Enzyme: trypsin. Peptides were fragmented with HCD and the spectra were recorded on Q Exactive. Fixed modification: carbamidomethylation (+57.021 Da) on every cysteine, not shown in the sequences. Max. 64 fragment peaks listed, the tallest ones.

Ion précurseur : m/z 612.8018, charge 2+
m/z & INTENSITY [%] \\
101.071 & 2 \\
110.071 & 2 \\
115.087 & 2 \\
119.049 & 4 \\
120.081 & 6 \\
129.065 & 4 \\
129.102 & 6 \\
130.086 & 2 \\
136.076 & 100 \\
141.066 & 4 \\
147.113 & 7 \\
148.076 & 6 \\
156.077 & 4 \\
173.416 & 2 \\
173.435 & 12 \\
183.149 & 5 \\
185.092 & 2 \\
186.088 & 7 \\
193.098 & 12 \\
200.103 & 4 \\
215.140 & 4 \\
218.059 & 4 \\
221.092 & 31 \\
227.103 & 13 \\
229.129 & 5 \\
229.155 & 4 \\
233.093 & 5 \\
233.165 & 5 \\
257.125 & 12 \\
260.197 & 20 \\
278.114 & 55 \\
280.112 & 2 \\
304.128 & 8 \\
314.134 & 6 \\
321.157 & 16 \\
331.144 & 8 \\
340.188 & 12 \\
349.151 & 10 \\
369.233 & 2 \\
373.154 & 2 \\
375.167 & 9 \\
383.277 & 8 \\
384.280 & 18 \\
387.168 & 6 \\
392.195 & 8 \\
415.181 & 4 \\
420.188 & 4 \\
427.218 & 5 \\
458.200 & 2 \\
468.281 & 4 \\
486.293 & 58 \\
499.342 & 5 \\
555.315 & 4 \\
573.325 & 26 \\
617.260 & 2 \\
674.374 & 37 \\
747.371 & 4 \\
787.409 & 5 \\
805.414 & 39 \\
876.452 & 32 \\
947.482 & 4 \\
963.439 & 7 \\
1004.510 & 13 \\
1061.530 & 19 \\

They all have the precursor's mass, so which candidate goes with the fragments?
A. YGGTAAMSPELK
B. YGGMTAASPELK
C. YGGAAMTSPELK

C fits best. Matched b and y fragment ions: 9 for A, 9 for B and 14 for C.

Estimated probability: 99%
Annotated peaks: 147.113 is y1; 260.197 is y2; 486.293 is y4; 573.325 is y5; 674.374 is y6; 805.414 is y7; 876.452 is y8; 947.482 is y9; 1004.510 is y10; 1061.530 is y11; 221.092 is b2; 278.114 is b3; 349.151 is b4; 420.188 is b5; 129.102 is y1-H2O; 130.086 is y1-NH3; 468.281 is y4-H2O; 555.315 is y5-H2O; 787.409 is y7-H2O; 331.144 is b4-H2O; 193.098 is a2; 321.157 is a4; 392.195 is a5; 101.071 is int GA-CO; 129.065 is int GA; 185.092 is int SP; 186.088 is int GGA; 200.103 is int GAA; 227.103 is int PE; 257.125 is int GGAA; 314.134 is int SPE; 340.188 is int PEL; 415.181 is int TSPE; 427.218 is int SPEL; 136.076 is Imm-Y